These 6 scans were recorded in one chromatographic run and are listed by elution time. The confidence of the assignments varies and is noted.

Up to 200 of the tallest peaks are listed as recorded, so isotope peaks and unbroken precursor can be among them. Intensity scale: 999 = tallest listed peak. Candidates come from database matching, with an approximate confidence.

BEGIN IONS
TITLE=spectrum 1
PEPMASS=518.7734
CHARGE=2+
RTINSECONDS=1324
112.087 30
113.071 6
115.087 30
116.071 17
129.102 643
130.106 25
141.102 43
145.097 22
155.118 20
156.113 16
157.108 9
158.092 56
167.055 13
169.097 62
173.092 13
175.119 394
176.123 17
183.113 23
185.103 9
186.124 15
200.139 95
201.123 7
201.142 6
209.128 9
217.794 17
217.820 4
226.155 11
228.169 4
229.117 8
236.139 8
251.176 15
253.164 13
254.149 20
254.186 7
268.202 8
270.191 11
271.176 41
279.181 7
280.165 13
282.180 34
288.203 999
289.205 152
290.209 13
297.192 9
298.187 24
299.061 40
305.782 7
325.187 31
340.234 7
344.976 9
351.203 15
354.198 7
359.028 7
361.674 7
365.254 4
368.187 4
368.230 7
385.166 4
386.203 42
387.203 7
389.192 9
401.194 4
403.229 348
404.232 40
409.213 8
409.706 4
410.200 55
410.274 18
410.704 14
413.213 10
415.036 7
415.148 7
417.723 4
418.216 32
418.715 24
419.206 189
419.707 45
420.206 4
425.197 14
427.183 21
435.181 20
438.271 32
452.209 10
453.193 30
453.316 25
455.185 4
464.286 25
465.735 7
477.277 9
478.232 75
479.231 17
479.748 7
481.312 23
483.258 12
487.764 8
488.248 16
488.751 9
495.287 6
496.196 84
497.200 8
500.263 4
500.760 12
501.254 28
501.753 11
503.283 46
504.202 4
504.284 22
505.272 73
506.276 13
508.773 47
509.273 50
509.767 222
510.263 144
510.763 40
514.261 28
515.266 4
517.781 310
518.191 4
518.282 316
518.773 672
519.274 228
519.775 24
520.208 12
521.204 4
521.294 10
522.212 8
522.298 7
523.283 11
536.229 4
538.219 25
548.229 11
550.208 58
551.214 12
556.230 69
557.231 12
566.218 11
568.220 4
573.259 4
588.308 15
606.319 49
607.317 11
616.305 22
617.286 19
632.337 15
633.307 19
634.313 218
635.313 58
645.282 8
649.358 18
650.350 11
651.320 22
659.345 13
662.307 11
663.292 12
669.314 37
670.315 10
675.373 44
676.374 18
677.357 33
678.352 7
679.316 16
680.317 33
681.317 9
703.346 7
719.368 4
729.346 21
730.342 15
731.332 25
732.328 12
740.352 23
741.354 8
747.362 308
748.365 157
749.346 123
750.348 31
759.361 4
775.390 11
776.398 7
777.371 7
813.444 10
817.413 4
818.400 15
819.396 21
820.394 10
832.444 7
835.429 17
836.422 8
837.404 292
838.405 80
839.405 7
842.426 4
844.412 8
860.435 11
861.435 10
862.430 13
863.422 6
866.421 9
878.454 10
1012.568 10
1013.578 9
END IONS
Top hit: AKPALEDLR and an aluminium ion in place of three protons (+23.958 Da), position not fixed by the fragments
P(correct): 90%
Protein: Apolipoprotein A-I (APOA1, P02647); Residues: 231-239; Taxon: Homo sapiens
Ion assignments: y1 at 175.119; y2 at 288.203; y3 at 403.229; y4 at 556.230; y5 at 669.314; y6 at 740.352; y7 at 837.404; y7++ at 419.206; y8++ at 483.258; b2 at 200.139; b3 at 297.192; b4 at 368.230; b5 at 481.312; b6 at 634.313; b7 at 749.346; b8 at 862.430; y1-H2O at 157.108; y1-NH3 at 158.092; y2-H2O at 270.191; y2-NH3 at 271.176; y3-NH3 at 386.203; y4-H2O at 538.219; y6-H2O++ at 361.674; y7-H2O at 819.396; y7-H2O++ at 410.200; b2-NH3 at 183.113; b3-H2O at 279.181; b3-NH3 at 280.165; b4-NH3 at 351.203; b5-NH3 at 464.286; b6-H2O at 616.305; b6-NH3 at 617.286; b7-H2O at 731.332; b8-H2O at 844.412; a4 at 340.234; a5 at 453.316; a6 at 606.319; p-H2O++ at 509.767; p++ at 518.773; int(PA-CO) at 141.102; int(PA) at 169.097; int(DL-CO) at 201.123; int(KP) at 226.155; int(DL) at 229.117; int(PAL) at 282.180; int(KPAL) at 410.274; int(PALE(+23.96)) at 435.181; int(PALE(+23.96)D) at 550.208; int(PALE(+23.96)DL) at 663.292; Imm-R-NH3 at 112.087; y1 iso1 at 176.123; b2 iso1 at 201.142; y2 iso1 at 289.205; y2 iso2 at 290.209; y3-NH3 iso1 at 387.203; y3 iso1 at 404.232; y7-H2O++ iso1 at 410.704; y7++ iso1 at 419.707; y7++ iso2 at 420.206; p++ iso1 at 519.274; p++ iso2 at 519.775; int(PALE(+23.96)D) iso1 at 551.214; y4 iso1 at 557.231; a6 iso1 at 607.317; b6 iso1 at 635.313; y5 iso1 at 670.315; y6 iso1 at 741.354; b7 iso1 at 750.348; y7-H2O iso1 at 820.394; y7 iso1 at 838.405; y7 iso2 at 839.405

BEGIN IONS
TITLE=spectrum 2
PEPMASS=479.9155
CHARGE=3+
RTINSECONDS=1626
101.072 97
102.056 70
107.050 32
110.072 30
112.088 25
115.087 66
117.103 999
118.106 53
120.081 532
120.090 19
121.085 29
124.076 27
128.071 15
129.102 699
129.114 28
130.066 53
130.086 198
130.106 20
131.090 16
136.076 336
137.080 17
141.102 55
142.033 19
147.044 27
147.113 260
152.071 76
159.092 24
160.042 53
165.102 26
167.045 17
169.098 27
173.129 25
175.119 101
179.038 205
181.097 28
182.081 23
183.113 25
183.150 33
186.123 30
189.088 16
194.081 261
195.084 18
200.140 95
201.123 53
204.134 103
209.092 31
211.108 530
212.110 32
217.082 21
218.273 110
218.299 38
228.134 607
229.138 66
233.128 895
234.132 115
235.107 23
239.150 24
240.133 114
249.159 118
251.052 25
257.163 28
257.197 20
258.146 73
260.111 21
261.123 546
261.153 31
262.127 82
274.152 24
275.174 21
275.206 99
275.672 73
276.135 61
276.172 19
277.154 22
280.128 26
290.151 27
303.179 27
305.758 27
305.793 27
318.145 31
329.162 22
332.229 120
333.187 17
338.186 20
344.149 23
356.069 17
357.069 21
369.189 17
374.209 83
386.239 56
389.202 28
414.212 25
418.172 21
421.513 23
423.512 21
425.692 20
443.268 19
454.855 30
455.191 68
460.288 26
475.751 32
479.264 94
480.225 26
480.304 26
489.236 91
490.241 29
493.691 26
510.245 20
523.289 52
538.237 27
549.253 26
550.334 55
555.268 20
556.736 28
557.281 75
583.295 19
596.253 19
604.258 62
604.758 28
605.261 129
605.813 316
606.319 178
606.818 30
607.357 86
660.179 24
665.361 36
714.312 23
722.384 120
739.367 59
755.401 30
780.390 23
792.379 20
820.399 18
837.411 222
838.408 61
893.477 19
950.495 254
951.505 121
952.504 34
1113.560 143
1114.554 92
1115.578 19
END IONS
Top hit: VQPYLDD(+57.02)FQKK
P(correct): 45%
Runners-up: VQPYLDDFQK(+57.02)K [25%]; VQPYLD(+57.02)DFQKK [5%]
The site of the modification is ambiguous.
Ion assignments, assuming the first: y1 at 147.113; y2 at 275.206; y4 at 550.334; y4++ at 275.672; y5 at 722.384; y6 at 837.411; y7 at 950.495; y7++ at 475.751; y8 at 1113.560; y8++ at 557.281; y9++ at 605.813; b2 at 228.134; y1-H2O at 129.102; y1-NH3 at 130.086; y2-H2O at 257.197; y3-NH3 at 386.239; b2-NH3 at 211.108; a2 at 200.140; int(PYL) at 374.209; int(PYLD) at 489.236; Imm-Q at 101.072; Imm-F at 120.081; Imm-Y at 136.076; Imm-F iso1 at 121.085; y1-NH3 iso1 at 131.090; Imm-Y iso1 at 137.080; b2-NH3 iso1 at 212.110; b2 iso1 at 229.138; y4++ iso1 at 276.172; int(PYLD) iso1 at 490.241; y9++ iso1 at 606.319; y9++ iso2 at 606.818; y6 iso1 at 838.408; y7 iso1 at 951.505; y7 iso2 at 952.504; y8 iso1 at 1114.554

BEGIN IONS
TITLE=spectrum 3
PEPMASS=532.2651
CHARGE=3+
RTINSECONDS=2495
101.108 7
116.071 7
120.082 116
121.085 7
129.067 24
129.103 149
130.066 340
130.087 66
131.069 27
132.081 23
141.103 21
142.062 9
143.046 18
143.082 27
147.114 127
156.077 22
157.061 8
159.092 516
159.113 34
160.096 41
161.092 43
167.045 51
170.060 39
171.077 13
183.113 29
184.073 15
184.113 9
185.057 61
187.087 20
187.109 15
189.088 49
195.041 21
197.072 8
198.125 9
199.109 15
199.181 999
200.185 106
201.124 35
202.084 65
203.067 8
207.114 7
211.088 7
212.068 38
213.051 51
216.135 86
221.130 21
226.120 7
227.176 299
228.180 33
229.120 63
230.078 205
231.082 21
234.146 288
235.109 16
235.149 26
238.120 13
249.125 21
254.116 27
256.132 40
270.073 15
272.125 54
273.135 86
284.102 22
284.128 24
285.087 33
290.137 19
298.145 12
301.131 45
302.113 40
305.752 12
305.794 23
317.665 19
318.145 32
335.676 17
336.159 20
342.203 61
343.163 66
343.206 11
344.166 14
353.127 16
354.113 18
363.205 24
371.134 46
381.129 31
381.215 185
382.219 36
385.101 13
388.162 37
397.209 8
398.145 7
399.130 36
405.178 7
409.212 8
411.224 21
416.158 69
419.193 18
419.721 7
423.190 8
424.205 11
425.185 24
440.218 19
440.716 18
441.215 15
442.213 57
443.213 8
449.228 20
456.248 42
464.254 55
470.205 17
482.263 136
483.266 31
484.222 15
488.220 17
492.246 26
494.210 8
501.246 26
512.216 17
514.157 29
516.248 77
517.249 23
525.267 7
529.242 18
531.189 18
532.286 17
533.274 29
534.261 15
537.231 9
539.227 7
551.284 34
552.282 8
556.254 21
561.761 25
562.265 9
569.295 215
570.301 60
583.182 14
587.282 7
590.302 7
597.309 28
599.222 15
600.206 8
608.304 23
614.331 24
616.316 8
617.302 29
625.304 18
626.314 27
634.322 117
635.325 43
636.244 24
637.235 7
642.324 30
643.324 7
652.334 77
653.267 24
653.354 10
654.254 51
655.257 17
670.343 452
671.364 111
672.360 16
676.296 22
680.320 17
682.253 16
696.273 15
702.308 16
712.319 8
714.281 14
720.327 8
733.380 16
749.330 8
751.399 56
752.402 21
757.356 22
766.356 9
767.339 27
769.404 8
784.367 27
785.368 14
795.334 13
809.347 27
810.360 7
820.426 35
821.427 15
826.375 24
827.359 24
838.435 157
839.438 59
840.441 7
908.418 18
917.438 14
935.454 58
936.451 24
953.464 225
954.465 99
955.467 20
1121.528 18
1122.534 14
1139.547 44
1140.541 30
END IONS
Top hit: LLDNWDSVT(-18.01)STFSK
P(correct): 60%
Runners-up: LLDNWDS(-18.01)VTSTFSK [25%]
The site of the modification is ambiguous.
Protein: Apolipoprotein A-I (APOA1, P02647); Residues: 70-83; Taxon: Homo sapiens
Ion assignments, assuming the first: y1 at 147.114; y2 at 234.146; y3 at 381.215; y4 at 482.263; y5 at 569.295; y6 at 652.334; y7 at 751.399; y8 at 838.435; y8++ at 419.721; y9 at 953.464; y10 at 1139.547; b2 at 227.176; b3 at 342.203; b4 at 456.248; b5 at 642.324; b6 at 757.356; y1-H2O at 129.103; y1-NH3 at 130.087; y2-H2O at 216.135; y3-H2O at 363.205; y4-H2O at 464.254; y5-H2O at 551.284; y6-H2O at 634.322; y6-H2O++ at 317.665; y8-H2O at 820.426; y9-H2O at 935.454; y10-H2O at 1121.528; y10-NH3++ at 561.761; y12-NH3++ at 676.296; b5-NH3 at 625.304; b7-H2O at 826.375; b7-NH3 at 827.359; a2 at 199.181; a5 at 614.331; int(T(-18.01)S-CO) at 143.082; int(SV-CO) at 159.113; int(ST-CO) at 161.092; int(T(-18.01)S) at 171.077; int(VT(-18.01)) at 183.113; int(DS-H2O) at 185.057; int(SV) at 187.109; int(ST) at 189.088; int(LD-CO) at 201.124; int(DN-CO) at 202.084; int(DS) at 203.067; int(FS-CO) at 207.114; int(TF-CO) at 221.130; int(LD) at 229.120; int(DN) at 230.078; int(FS) at 235.109; int(TF) at 249.125; int(T(-18.01)ST-H2O) at 254.116; int(T(-18.01)ST) at 272.125; int(NW-CO) at 273.135; int(NW) at 301.131; int(WD) at 302.113; int(STF-H2O) at 318.145; int(STF) at 336.159; int(LDN) at 343.163; int(DNW) at 416.158; int(T(-18.01)STF) at 419.193; int(STFS) at 423.190; int(WDSV) at 488.220; int(LDNW) at 529.242; int(DNWD) at 531.189; Imm-K at 101.108; Imm-F at 120.082; Imm-W at 159.092; Imm-F iso1 at 121.085; Imm-W iso1 at 160.096; a2 iso1 at 200.185; b2 iso1 at 228.180; int(DN) iso1 at 231.082; y2 iso1 at 235.149; b3 iso1 at 343.206; int(LDN) iso1 at 344.166; y3 iso1 at 382.219; y4 iso1 at 483.266; y5-H2O iso1 at 552.282; y10-NH3++ iso1 at 562.265; y5 iso1 at 570.301; y6-H2O iso1 at 635.325; b5 iso1 at 643.324; y7 iso1 at 752.402; y8-H2O iso1 at 821.427; y8 iso1 at 839.438; y8 iso2 at 840.441; y9-H2O iso1 at 936.451; y9 iso1 at 954.465; y9 iso2 at 955.467; y10-H2O iso1 at 1122.534; y10 iso1 at 1140.541

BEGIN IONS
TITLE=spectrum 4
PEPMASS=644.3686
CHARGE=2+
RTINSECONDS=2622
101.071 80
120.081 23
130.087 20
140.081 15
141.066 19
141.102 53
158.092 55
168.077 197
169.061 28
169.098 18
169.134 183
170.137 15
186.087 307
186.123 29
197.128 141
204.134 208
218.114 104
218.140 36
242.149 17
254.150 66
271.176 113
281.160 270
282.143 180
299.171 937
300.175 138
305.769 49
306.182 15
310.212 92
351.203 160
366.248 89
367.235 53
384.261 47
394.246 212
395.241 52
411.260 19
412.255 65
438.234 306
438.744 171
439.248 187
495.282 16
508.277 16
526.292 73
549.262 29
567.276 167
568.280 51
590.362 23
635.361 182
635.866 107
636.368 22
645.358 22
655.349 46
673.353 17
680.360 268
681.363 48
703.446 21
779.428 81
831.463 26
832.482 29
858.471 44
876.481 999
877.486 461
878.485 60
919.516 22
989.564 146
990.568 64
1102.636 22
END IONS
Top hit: no confident match

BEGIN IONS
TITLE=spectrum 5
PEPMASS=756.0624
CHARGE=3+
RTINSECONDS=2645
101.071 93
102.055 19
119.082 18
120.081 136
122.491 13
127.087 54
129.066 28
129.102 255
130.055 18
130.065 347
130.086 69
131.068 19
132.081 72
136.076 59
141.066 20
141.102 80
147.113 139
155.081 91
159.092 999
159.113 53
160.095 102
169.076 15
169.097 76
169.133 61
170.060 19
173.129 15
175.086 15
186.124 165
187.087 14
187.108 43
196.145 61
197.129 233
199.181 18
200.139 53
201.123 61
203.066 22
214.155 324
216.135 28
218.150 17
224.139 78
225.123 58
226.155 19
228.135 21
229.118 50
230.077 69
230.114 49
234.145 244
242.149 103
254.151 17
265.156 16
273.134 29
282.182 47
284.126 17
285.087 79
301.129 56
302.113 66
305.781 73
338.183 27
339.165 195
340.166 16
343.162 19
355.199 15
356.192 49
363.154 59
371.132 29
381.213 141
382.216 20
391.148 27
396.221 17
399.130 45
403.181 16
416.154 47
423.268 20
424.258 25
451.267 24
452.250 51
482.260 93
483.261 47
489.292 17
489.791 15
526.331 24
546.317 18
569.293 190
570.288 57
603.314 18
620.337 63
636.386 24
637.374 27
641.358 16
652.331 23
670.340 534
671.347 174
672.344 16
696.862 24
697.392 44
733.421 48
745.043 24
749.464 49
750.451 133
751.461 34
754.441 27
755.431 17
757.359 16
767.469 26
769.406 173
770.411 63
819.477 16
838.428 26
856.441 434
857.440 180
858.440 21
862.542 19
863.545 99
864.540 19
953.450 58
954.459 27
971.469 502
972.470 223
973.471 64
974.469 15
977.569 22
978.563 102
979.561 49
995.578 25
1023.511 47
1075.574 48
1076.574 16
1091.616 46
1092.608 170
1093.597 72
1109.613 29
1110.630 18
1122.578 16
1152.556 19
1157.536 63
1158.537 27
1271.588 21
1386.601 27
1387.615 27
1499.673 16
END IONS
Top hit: QLNLK(+57.02)LLDNWDSVTSTFSK
P(correct): 75%
Ion assignments: y1 at 147.113; y2 at 234.145; y3 at 381.213; y4 at 482.260; y5 at 569.293; y6 at 670.340; y7 at 769.406; y8 at 856.441; y9 at 971.469; y10 at 1157.536; y11 at 1271.588; y12 at 1386.601; b2 at 242.149; b3 at 356.192; b6 at 767.469; b8 at 995.578; y1-H2O at 129.102; y1-NH3 at 130.086; y2-H2O at 216.135; y6-H2O at 652.331; y8-H2O at 838.428; y9-H2O at 953.450; b2-H2O at 224.139; b2-NH3 at 225.123; b3-H2O at 338.183; b3-NH3 at 339.165; b4-H2O at 451.267; b4-NH3 at 452.250; b5-H2O at 636.386; b6-H2O at 749.464; b6-NH3 at 750.451; b7-H2O at 862.542; b8-H2O at 977.569; b8-NH3 at 978.563; b8-H2O++ at 489.292; b9-H2O at 1091.616; b9-NH3 at 1092.608; b9-H2O++ at 546.317; b11-H2O++ at 696.862; a1 at 101.071; a2 at 214.155; int(SV-CO) at 159.113; int(SV-H2O) at 169.097; int(VT-CO) at 173.129; int(SV) at 187.108; int(LN-CO) at 200.139; int(VT) at 201.123; int(DS) at 203.066; int(LN) at 228.135; int(LD) at 229.118; int(DN) at 230.077; int(NW-CO) at 273.134; int(NW) at 301.129; int(WD) at 302.113; int(LDN) at 343.162; int(DSVT) at 403.181; int(DNW) at 416.154; int(LNLK(+57.02)) at 526.331; Imm-F at 120.081; Imm-W at 159.092; Imm-W iso1 at 160.095; b3-NH3 iso1 at 340.166; y3 iso1 at 382.216; y4 iso1 at 483.261; b8-H2O++ iso1 at 489.791; y6 iso1 at 671.347; b6-NH3 iso1 at 751.461; y7 iso1 at 770.411; y8 iso1 at 857.440; y8 iso2 at 858.440; y9-H2O iso1 at 954.459; y9 iso1 at 972.470; y9 iso2 at 973.471; y9 iso3 at 974.469; b8-NH3 iso1 at 979.561; y10 iso1 at 1158.537; y12 iso1 at 1387.615

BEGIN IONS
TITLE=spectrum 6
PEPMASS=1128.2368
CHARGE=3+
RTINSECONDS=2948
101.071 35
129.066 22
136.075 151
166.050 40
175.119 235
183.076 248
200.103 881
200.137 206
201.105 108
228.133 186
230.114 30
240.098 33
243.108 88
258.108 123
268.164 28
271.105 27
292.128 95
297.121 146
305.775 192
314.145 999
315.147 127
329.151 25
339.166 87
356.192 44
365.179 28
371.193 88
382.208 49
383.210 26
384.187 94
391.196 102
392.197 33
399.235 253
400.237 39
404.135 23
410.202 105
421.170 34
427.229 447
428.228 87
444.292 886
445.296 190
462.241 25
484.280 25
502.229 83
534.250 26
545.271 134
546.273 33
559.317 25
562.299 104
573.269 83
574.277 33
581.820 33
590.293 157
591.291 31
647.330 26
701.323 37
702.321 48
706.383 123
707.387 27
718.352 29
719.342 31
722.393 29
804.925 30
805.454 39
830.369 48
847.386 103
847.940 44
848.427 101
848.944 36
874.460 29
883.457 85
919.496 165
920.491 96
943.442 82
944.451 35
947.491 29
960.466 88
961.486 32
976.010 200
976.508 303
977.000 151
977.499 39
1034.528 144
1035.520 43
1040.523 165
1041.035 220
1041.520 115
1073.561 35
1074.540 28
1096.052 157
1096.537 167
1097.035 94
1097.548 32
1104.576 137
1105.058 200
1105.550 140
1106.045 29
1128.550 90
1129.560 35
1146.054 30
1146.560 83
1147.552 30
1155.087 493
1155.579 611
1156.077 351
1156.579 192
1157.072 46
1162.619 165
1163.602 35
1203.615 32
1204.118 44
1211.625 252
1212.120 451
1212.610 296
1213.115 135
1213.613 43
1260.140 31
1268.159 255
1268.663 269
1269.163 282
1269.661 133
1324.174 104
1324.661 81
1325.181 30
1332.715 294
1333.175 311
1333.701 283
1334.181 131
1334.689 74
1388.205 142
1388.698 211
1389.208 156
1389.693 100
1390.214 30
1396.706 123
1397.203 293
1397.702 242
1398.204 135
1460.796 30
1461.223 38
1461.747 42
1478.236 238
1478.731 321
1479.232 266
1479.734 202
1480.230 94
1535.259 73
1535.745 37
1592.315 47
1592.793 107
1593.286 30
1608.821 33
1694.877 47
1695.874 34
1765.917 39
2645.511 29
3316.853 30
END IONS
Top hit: AQNLYQELLTQEGQASFQGLKDNVFDGLVR picked at isotope +1
P(correct): 55%
Runners-up: AQNLYQELLTQ(+0.98)EGQASFQGLKDNVFDGLVR [30%]
Either deamidation, or the instrument picked a heavier isotope.
Protein: Apolipoprotein B-100 (APOB, P04114); Residues: 4148-4177; Taxon: Homo sapiens
Ion assignments, assuming the first: y1 at 175.119; y4 at 444.292; y5 at 559.317; y6 at 706.383; y7 at 805.454; y8 at 919.496; y9 at 1034.528; y10 at 1162.619; y10++ at 581.820; y12 at 1332.715; y13 at 1460.796; y15 at 1694.877; y15++ at 847.940; y16 at 1765.917; y16++ at 883.457; y17++ at 947.491; y18++ at 976.010; y19++ at 1040.523; y21++ at 1155.087; y22++ at 1211.625; y23++ at 1268.159; y25++ at 1396.706; y26++ at 1478.236; b2 at 200.103; b3 at 314.145; b4 at 427.229; b5 at 590.293; b6 at 718.352; b7 at 847.386; b8 at 960.466; b9 at 1073.561; y13-NH3++ at 722.393; y16-H2O++ at 874.460; y20-NH3++ at 1096.052; y21-H2O++ at 1146.054; y21-NH3++ at 1146.560; y24-NH3++ at 1324.174; y25-NH3++ at 1388.205; b2-NH3 at 183.076; b3-NH3 at 297.121; b4-NH3 at 410.202; b5-NH3 at 573.269; b6-NH3 at 701.323; b7-NH3 at 830.369; b8-NH3 at 943.442; b26-NH3++ at 1461.223; a4 at 399.235; a5 at 562.299; int(NL-CO) at 200.137; int(NL) at 228.133; int(TQ) at 230.114; int(QE-H2O) at 240.098; int(QN) at 243.108; int(QE) at 258.108; int(YQ) at 292.128; int(QNL) at 356.192; int(QEL) at 371.193; int(NLY) at 391.196; int(YQE) at 421.170; Imm-Q at 101.071; Imm-Y at 136.075; b2 iso1 at 201.105; b3 iso1 at 315.147; int(NLY) iso1 at 392.197; a4 iso1 at 400.237; b4 iso1 at 428.228; y4 iso1 at 445.296; b5-NH3 iso1 at 574.277; b5 iso1 at 591.291; b6-NH3 iso1 at 702.321; y6 iso1 at 707.387; b8-NH3 iso1 at 944.451; y18++ iso1 at 976.508; y21++ iso1 at 1155.579; y21++ iso2 at 1156.077; y21++ iso3 at 1156.579; y22++ iso1 at 1212.120; y23++ iso1 at 1268.663; y23++ iso2 at 1269.163; y23++ iso3 at 1269.661; y25-NH3++ iso1 at 1388.698; y25-NH3++ iso2 at 1389.208; y25++ iso1 at 1397.203; y25++ iso2 at 1397.702; y25++ iso3 at 1398.204; y26++ iso1 at 1478.731; y26++ iso2 at 1479.232; y26++ iso3 at 1479.734; y15 iso1 at 1695.874

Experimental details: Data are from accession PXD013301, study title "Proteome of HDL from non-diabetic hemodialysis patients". The sample analysed here came from Homo sapiens. Experimental condition: material: HDL from plasma; clinical group: hemodialysis, non-diabetic. Digestion protease: trypsin. The mass spectrometer was Q Exactive.